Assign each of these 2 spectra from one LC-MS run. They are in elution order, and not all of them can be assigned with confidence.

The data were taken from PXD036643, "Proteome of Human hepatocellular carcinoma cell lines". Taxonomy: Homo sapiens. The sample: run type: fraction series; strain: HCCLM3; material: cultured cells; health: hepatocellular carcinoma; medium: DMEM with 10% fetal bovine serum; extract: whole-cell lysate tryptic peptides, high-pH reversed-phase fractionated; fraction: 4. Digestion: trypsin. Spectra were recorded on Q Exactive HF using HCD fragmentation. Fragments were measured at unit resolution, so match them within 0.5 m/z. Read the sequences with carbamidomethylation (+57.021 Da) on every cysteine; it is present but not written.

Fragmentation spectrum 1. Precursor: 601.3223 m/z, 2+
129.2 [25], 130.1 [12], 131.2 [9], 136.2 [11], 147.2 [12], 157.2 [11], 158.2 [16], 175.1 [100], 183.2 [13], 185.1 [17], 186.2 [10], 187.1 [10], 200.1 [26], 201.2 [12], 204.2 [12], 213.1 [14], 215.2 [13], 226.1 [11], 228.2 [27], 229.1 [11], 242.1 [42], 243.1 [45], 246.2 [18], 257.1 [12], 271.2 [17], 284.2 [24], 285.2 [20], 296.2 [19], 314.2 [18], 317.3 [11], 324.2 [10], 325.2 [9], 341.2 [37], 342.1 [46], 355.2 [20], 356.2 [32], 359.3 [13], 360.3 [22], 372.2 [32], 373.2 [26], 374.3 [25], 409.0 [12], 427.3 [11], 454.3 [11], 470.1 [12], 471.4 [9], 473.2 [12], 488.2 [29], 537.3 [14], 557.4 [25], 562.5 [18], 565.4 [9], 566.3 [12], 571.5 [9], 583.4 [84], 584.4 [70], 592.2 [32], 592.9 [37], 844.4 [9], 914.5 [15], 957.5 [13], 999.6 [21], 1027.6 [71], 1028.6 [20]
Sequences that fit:
* RQADIESRAR 0.75
Peak assignments: 129.2 a1; 157.2 y1-H2O; 175.1 y1; 228.2 y2-H2O; 246.2 y2; 285.2 b2; 356.2 b3; 454.3 b4-NH3; 471.4 b4 or y4-H2O; 566.3 b5-H2O; 592.2 precursor-H2O 2+; 999.6 a9; 1027.6 b9

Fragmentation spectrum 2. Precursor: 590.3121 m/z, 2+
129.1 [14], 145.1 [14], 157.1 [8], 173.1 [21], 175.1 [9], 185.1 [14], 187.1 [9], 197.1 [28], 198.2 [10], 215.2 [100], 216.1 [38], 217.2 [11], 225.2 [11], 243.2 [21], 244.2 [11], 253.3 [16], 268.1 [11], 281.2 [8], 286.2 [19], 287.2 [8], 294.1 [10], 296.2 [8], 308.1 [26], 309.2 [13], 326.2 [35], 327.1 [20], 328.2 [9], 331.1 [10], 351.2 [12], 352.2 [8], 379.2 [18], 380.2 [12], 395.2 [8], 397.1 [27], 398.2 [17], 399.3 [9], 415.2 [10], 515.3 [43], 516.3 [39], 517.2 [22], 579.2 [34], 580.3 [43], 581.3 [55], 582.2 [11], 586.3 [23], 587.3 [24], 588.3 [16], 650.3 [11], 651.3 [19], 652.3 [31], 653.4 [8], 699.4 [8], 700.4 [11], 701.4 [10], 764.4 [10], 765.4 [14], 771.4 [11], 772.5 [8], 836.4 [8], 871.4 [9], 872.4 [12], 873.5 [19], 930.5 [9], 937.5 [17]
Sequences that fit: no peptide assigned